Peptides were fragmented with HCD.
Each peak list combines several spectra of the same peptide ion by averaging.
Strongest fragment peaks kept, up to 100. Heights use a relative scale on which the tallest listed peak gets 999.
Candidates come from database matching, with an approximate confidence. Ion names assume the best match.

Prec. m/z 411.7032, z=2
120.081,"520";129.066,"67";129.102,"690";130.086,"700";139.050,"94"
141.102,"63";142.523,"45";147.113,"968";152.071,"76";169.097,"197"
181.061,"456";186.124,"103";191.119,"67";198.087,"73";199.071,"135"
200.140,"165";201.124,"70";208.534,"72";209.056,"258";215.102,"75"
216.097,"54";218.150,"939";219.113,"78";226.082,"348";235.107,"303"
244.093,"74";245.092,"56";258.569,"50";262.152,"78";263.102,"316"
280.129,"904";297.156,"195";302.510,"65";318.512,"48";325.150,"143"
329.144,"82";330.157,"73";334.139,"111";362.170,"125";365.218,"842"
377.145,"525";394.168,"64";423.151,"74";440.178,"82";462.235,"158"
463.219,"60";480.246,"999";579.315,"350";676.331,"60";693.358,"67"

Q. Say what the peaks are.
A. 147.113 is y1 +K, 218.150 is y2 +A, 365.218 is y3 +F, 480.246 is y4 +D, 579.315 is y5 +V, 693.358 is y6 +N, 244.093 is b2 +EN, 129.102 is y1-H2O, 130.086 is y1-NH3, 200.140 is y2-H2O, 201.124 is y2-NH3, 462.235 is y4-H2O, 463.219 is y4-NH3, 676.331 is y6-NH3, 226.082 is b2-H2O, 325.150 is b3-H2O, 440.178 is b4-H2O, 216.097 is a2, 191.119 is int. FA-CO, 215.102 is int. VD, 219.113 is int. FA, 235.107 is int. DF-CO, 263.102 is int. DF, 329.144 is int. NVD, 334.139 is int. DFA, 362.170 is int. VDF, 120.081 is immonium F

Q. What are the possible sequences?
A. ENVDFAK
ID confidence: high
Not ruled out: none in contention

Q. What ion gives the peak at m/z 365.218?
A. That's y3 at m/z 365.218, in other words the last 3 residues (FAK), charge 1+.

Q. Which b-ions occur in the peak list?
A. b2.